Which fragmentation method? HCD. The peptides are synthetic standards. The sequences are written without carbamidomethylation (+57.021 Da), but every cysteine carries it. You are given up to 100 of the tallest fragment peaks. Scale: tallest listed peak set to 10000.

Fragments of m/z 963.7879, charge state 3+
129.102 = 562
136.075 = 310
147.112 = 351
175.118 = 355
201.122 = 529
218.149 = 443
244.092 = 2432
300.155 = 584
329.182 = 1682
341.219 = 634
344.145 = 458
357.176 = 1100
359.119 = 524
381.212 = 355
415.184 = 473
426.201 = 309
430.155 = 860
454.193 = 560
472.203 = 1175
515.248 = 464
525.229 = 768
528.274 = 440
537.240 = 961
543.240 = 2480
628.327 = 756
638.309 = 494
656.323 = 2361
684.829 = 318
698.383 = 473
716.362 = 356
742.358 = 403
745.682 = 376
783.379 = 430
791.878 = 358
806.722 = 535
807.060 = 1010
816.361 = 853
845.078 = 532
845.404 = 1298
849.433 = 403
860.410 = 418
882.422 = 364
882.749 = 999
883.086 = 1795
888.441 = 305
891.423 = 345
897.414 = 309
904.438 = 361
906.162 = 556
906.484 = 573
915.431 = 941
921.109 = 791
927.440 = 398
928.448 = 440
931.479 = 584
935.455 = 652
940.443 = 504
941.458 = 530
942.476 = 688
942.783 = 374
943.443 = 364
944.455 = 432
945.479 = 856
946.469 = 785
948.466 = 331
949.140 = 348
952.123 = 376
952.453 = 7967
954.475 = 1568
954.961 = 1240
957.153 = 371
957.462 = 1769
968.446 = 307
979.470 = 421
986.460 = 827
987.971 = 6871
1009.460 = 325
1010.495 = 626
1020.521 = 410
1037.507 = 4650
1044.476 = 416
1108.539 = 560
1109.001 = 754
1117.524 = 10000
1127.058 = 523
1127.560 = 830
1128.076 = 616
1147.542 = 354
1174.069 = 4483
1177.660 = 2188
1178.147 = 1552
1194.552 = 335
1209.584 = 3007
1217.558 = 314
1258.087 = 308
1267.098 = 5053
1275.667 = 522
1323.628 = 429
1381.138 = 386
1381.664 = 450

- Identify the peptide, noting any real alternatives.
  GADIDALCVAPSHVDRSDFFTSFYAK (99%)

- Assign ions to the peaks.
  147.11 = y(1), 218.15 = y(2), 381.21 = y(3), 528.27 = y(4), 716.36 = y(6), 1010.50 = y(8), 684.83 = y(11)^2+, 742.36 = y(12)^2+, 791.88 = y(13)^2+, 860.41 = y(14)^2+, 952.45 = y(16)^2+, 987.97 = y(17)^2+, 1037.51 = y(18)^2+, 1117.52 = y(19)^2+, 1174.07 = y(20)^2+, 1209.58 = y(21)^2+, 1267.10 = y(22)^2+, 1323.63 = y(23)^2+, 1381.14 = y(24)^2+, 244.09 = b(3), 357.18 = b(4), 472.20 = b(5), 543.24 = b(6), 656.32 = b(7), 816.36 = b(8), 915.43 = b(9), 986.46 = b(10), 940.44 = b(18)^2+, 129.10 = y(1)-H2O, 201.12 = y(2)-NH3, 845.40 = y(7)-H2O, 1194.55 = y(10)-H2O, 783.38 = y(13)-NH3^2+, 943.44 = y(16)-H2O^2+, 979.47 = y(17)-NH3^2+, 1109.00 = y(19)-NH3^2+, 1258.09 = y(22)-H2O^2+, 454.19 = b(5)-H2O, 525.23 = b(6)-H2O, 638.31 = b(7)-H2O, 897.41 = b(9)-H2O, 968.45 = b(10)-H2O, 329.18 = a(4), 515.25 = a(6), 628.33 = a(7), 300.16 = int(ADI), 344.15 = int(DID), 415.18 = int(ADID), 136.08 = imm. Y

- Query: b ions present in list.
  b3, b4, b5, b6, b7, b8, b9, b10 and b18.

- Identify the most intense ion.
  m/z 1117.524 = y(19)^2+; the last 19 residues (CVAPSHVDRSDFFTSFYAK), charge 2+.

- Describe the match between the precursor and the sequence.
  The error is -0.7 ppm relative to the theoretical m/z of 963.7886.

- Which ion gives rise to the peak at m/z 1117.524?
  The ion observed at m/z 1117.524 is y(19)^2+. It represents the last 19 residues (CVAPSHVDRSDFFTSFYAK), charge 2+.